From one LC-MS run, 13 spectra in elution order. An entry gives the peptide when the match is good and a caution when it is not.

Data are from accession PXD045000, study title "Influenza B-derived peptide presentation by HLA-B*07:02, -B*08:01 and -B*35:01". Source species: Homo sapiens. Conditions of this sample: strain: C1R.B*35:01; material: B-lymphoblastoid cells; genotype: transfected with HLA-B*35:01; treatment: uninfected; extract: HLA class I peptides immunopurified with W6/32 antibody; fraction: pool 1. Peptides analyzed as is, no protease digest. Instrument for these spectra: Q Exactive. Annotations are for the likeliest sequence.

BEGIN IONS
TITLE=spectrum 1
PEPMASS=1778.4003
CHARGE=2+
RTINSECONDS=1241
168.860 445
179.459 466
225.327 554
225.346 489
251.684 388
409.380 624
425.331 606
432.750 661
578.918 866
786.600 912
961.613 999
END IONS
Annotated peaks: none
Sequence: no reliable match
Neutral mass: 3554.786 Da

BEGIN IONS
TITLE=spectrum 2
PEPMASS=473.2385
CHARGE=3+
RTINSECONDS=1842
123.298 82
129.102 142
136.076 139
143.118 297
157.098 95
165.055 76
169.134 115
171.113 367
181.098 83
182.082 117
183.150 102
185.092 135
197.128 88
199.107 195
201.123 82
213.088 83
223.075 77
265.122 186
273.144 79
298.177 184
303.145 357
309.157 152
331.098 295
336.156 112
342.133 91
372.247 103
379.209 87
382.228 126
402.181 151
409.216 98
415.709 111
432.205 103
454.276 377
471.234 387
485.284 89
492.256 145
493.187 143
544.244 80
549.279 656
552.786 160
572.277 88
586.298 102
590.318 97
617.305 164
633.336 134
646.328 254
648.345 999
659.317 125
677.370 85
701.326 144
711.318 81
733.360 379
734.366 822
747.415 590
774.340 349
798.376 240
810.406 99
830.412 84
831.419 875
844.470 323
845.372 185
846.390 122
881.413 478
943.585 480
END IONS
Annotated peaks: none
Sequence: not identified
Neutral mass: 1416.694 Da
Part of the spectrum fits: TPVVGGPRY [z=2] - y1 182.08, b2 199.11, b3 298.18, y4 492.26, y5 549.28, y6 648.35, y7 747.42, y8 844.47

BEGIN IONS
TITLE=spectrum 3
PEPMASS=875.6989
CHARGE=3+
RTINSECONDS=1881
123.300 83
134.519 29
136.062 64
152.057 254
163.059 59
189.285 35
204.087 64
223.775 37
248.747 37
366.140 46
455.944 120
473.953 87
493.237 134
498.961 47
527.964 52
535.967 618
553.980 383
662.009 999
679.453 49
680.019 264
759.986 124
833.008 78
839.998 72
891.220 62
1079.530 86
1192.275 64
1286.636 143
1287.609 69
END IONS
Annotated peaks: none
Sequence: not identified
Neutral mass: 2624.075 Da

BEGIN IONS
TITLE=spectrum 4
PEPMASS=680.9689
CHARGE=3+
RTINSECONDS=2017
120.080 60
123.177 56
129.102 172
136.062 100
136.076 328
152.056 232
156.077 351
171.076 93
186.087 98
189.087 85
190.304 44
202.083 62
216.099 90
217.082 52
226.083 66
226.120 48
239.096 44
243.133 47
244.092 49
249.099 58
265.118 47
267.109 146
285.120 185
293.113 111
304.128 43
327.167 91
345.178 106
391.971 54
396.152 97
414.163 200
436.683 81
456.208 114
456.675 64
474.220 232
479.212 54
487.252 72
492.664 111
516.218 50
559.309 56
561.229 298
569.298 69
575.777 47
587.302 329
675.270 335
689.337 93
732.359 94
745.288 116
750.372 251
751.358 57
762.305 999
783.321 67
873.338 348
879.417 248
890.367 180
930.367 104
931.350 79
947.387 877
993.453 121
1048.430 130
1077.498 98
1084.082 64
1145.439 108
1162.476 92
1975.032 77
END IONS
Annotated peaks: [(156.08, "y1 +H"), (285.12, "y2 +E"), (414.16, "y3 +E"), (561.23, "y4 +F"), (675.27, "y5 +N"), (762.31, "y6 +S"), (890.37, "y7 +Q"), (947.39, "y8 +G"), (1048.43, "y9 +T"), (1162.48, "y10 +N"), (217.08, "b2 +TD"), (345.18, "b3 +K"), (474.22, "b4 +E"), (587.30, "b5 +L"), (750.37, "b6 +Y"), (879.42, "b7 +E"), (993.45, "b8 +N"), (267.11, "y2-H2O"), (396.15, "y3-H2O"), (873.34, "y7-NH3"), (436.68, "y7-H2O 2+"), (930.37, "y8-NH3"), (327.17, "b3-H2O"), (456.21, "b4-H2O"), (569.30, "b5-H2O"), (732.36, "b6-H2O"), (189.09, "a2"), (559.31, "a5"), (186.09, "internal GQ"), (202.08, "internal SN"), (216.10, "internal NT"), (226.08, "internal EN-H2O"), (243.13, "internal EL"), (244.09, "internal EN"), (265.12, "internal YE-CO"), (293.11, "internal YE"), (120.08, "imm(F)"), (136.08, "imm(Y)")]
Sequence: TDKELYENTGQSNFEEH (0.99)
Explained intensity: 77%
Protein: Protein GAPT (GAPT, Q8N292)
Taxon: Homo sapiens
Neutral mass: 2039.885 Da
Order not fixed by the main ion series: T1-D2

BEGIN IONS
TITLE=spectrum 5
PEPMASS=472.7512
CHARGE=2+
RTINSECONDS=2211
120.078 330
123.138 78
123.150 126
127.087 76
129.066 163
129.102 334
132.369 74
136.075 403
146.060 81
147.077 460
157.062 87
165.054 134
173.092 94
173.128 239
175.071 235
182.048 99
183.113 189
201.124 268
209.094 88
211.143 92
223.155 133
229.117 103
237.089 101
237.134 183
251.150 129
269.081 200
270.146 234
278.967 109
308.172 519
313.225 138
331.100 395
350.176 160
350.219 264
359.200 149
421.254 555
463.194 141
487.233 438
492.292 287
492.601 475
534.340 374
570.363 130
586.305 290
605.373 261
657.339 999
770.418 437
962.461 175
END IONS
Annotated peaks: [(237.09, "y2 +AM(ox)"), (350.18, "y3 +I"), (487.23, "y4 +H"), (586.31, "y5 +V"), (657.34, "y6 +A"), (770.42, "y7 +L"), (175.07, "b2 +SS"), (173.09, "y2-CH4SO"), (157.06, "b2-H2O"), (270.15, "b3-H2O"), (147.08, "a2"), (308.17, "internal AVH"), (350.22, "internal VHI"), (421.25, "internal LAVH")]
Sequence: SSLAVHIAM(ox) (0.98)
Explained intensity: 44%
Protein: Cysteine protease ATG4B (ATG4B, Q9Y4P1)
Taxon: Homo sapiens
Neutral mass: 943.488 Da
Order not fixed by the main ion series: A8-M9

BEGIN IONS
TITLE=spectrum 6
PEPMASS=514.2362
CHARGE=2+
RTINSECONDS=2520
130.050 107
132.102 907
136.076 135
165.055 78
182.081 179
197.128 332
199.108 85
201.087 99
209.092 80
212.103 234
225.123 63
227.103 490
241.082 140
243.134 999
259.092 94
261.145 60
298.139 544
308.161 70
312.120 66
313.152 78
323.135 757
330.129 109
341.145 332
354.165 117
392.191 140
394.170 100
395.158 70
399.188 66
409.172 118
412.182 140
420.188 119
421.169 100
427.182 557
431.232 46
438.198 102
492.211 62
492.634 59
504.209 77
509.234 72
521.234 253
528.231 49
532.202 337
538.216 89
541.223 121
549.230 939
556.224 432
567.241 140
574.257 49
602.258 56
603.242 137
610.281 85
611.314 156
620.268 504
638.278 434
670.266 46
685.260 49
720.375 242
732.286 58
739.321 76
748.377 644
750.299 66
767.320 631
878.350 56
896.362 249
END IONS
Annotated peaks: [(132.10, "y1 +L"), (261.15, "y2 +E"), (227.10, "b2 +EP"), (341.15, "b3 +N"), (438.20, "b4 +P"), (567.24, "b5 +E"), (638.28, "b6 +A"), (767.32, "b7 +E"), (896.36, "b8 +E"), (243.13, "y2-H2O"), (209.09, "b2-H2O"), (323.14, "b3-H2O"), (420.19, "b4-H2O"), (421.17, "b4-NH3"), (549.23, "b5-H2O"), (620.27, "b6-H2O"), (750.30, "b7-NH3"), (878.35, "b8-H2O"), (199.11, "a2"), (313.15, "a3"), (610.28, "a6"), (739.32, "a7"), (201.09, "internal EA"), (212.10, "internal PN"), (241.08, "internal EE-H2O"), (259.09, "internal EE"), (298.14, "internal PEA"), (312.12, "internal EAE-H2O"), (330.13, "internal EAE"), (412.18, "internal NPEA"), (427.18, "internal PEAE"), (509.23, "internal PNPEA"), (556.22, "internal PEAEE")]
Sequence: EPNPEAEEL (0.98)
Explained intensity: 70%
Protein: Ryanodine receptor 2 (RYR2, Q92736)
Taxon: Homo sapiens
Neutral mass: 1026.458 Da
Order not fixed by the main ion series: E1-P2

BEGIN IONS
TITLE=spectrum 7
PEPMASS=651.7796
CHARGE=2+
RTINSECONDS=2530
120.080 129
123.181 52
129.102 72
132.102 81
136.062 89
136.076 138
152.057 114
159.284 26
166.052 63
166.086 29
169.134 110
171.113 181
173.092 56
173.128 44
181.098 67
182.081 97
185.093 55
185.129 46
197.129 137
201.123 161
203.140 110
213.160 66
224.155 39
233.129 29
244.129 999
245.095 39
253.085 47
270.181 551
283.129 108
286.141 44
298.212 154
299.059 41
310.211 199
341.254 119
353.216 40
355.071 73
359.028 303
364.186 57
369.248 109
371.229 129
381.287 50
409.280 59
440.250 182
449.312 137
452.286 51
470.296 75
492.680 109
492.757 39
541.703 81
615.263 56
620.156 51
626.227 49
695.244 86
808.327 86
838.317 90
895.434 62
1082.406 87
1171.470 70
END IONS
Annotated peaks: none
Sequence: no confident match
Neutral mass: 1301.545 Da

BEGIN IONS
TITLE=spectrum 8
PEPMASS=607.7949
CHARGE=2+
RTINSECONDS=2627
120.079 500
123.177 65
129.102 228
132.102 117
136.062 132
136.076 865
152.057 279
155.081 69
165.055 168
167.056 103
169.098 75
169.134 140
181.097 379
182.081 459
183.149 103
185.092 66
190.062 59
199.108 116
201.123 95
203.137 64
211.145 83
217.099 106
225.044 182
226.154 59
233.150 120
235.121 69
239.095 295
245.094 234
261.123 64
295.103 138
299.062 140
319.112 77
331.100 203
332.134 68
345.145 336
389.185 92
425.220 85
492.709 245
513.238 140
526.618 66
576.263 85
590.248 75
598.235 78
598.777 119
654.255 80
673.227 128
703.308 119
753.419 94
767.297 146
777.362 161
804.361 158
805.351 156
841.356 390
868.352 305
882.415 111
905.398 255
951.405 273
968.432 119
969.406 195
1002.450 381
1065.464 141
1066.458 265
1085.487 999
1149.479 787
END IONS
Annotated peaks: none
Sequence: no confident match
Neutral mass: 1213.575 Da

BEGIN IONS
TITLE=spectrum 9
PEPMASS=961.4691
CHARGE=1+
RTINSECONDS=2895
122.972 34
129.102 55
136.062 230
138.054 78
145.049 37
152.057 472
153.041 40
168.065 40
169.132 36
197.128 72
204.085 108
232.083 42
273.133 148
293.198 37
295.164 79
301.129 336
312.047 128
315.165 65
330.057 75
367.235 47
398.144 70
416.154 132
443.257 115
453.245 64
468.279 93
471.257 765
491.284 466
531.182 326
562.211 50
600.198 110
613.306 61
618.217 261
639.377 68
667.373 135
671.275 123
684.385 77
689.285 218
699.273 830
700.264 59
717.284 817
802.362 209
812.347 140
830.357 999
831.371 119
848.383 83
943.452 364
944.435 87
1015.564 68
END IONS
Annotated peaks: [(301.13, "b2 +HY"), (416.15, "b3 +D"), (531.18, "b4 +D"), (618.22, "b5 +S"), (717.28, "b6 +V"), (830.36, "b7 +L"), (600.20, "b5-H2O"), (699.27, "b6-H2O"), (812.35, "b7-H2O"), (273.13, "a2"), (689.29, "a6"), (943.45, "p-H2O"), (944.44, "p-NH3")]
Sequence: HYDDSVLL (0.95)
Explained intensity: 53%
Protein: HEAT repeat-containing protein 5B (HEATR5B, Q9P2D3)
Taxon: Homo sapiens
Neutral mass: 960.462 Da
Order not fixed by the main ion series: H1-Y2

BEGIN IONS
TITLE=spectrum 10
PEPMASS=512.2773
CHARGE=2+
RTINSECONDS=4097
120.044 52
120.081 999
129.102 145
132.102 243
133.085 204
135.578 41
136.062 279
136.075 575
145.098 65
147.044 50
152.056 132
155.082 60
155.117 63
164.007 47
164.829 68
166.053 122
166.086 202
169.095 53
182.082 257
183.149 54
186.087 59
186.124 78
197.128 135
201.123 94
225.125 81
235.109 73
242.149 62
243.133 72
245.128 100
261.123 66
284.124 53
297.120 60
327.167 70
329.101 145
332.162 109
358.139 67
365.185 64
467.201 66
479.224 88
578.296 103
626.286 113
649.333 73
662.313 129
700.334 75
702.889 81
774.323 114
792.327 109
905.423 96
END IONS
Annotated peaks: none
Sequence: no confident match
Neutral mass: 1022.540 Da

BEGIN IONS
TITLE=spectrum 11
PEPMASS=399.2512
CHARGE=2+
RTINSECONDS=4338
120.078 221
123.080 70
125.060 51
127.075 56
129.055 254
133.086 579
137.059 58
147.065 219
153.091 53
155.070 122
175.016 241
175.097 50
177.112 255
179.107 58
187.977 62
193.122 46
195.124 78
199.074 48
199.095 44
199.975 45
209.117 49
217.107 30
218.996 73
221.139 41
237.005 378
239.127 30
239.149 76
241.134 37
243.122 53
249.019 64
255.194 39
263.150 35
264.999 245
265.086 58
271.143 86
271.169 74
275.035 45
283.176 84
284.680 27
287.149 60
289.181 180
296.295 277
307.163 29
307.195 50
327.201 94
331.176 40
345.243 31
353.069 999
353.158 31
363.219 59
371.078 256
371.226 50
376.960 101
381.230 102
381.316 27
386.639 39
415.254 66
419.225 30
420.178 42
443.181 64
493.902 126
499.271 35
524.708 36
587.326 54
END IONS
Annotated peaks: none
Sequence: unidentified
Neutral mass: 796.488 Da

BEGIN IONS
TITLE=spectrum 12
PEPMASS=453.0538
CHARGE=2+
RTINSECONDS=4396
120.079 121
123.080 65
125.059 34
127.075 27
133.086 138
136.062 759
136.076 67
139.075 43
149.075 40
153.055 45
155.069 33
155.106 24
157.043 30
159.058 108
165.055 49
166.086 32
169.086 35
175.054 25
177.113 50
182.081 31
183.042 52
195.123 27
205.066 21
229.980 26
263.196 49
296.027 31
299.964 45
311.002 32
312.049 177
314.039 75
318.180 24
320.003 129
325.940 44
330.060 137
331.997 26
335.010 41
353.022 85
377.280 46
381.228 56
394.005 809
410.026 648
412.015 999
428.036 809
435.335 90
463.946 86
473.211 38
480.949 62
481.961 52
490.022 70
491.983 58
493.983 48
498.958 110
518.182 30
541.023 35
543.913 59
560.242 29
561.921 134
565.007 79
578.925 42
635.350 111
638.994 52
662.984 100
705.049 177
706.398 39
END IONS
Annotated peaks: none
Sequence: none found
Neutral mass: 904.093 Da

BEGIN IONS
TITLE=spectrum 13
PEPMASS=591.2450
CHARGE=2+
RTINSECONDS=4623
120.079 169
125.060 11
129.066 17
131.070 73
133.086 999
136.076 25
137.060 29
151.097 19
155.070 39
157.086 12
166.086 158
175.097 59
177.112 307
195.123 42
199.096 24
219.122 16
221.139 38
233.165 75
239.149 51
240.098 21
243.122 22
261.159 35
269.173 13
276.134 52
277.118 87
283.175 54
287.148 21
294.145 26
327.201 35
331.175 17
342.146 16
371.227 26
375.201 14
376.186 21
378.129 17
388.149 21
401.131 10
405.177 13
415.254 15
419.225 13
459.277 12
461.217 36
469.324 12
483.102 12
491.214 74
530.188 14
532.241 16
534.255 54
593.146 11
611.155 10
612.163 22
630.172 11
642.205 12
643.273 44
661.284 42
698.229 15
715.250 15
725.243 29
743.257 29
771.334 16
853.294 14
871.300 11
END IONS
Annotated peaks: [(166.09, "y1 +F"), (294.15, "y2 +Q"), (643.27, "y5 +SFD"), (277.12, "b2 +EF"), (276.13, "y2-H2O"), (120.08, "imm(F)")]
Sequence: EFFDSFDQF (0.65); another sequence or form (0.35)
Neutral mass: 1180.475 Da